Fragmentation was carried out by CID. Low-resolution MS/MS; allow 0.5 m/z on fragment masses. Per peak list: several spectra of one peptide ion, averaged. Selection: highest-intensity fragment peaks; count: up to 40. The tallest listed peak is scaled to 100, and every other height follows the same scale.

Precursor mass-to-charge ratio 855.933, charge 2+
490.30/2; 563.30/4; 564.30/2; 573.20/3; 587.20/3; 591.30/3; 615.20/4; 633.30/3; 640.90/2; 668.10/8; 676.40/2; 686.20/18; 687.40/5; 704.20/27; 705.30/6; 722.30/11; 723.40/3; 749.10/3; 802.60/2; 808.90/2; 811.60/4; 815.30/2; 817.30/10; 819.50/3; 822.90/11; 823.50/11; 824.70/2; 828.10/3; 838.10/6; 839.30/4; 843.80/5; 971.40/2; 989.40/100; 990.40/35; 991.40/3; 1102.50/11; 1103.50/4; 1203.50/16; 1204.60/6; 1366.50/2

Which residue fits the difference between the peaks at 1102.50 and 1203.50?
Gap of 101.00 observed, consistent with residue mass 101.05 for threonine (T).

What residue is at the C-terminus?
Lysine [K].

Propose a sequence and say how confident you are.
ASVSYTIPDTITEWK, 99%

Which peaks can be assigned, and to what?
490.30 [b5-H2O]; 563.30 [y4]; 591.30 [b6-H2O]; 676.40 [y5]; 704.20 [b7-H2O]; 722.30 [b7]; 723.40 [b7+i]; 819.50 [b8]; 971.40 [y8-H2O]; 989.40 [y8]; 990.40 [y8+i]; 1102.50 [y9]; 1103.50 [y9+i]; 1203.50 [y10]; 1204.60 [y10+i]

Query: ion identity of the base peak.
The m/z 989.40 peak is y8, meaning the last 8 residues (PDTITEWK), charge 1+.